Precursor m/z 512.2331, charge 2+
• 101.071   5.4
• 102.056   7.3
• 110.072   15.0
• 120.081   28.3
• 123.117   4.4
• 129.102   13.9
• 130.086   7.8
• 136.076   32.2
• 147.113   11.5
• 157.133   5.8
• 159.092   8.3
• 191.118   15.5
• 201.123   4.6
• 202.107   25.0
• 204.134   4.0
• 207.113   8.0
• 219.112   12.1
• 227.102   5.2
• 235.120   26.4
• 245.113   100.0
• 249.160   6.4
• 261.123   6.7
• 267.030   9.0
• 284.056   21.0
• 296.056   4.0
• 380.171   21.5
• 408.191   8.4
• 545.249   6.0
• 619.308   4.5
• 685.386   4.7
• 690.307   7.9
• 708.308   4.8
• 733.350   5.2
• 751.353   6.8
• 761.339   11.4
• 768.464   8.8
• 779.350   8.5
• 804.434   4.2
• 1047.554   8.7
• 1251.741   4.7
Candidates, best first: {"HPYFYAPE": "very strong, 98%"}
Theoretical neutral mass: 1022.4498 Da
Mass error: +1.8 ppm
Explained intensity: 59%
Observed mass: 1022.452 Da
Peptide ends: one end was not made by the enzyme
Order not fixed by the main ion series: H1-P2, Y3-F4, P7-E8
Matched peaks: [(102.056, "E immonium"), (110.072, "H immonium"), (120.081, "F immonium"), (136.076, "Y immonium"), (227.102, "y2-H2O"), (235.120, "b2"), (245.113, "y2"), (261.123, "internal-PY"), (380.171, "b3-H2O"), (408.191, "internal-PYF"), (545.249, "b4"), (690.307, "b5-H2O"), (708.308, "b5"), (751.353, "a6"), (761.339, "b6-H2O"), (779.350, "b6")]

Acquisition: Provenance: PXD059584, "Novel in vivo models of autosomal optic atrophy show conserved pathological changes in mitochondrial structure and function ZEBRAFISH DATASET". The sample is from Danio rerio. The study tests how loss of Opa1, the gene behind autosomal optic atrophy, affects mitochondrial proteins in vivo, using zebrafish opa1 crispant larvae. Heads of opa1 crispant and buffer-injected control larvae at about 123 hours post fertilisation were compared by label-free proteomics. Proteolysis was carried out with trypsin. The mass spectrometer was Q Exactive. Fragments with a clear isotope pattern were recalculated as singly charged ions.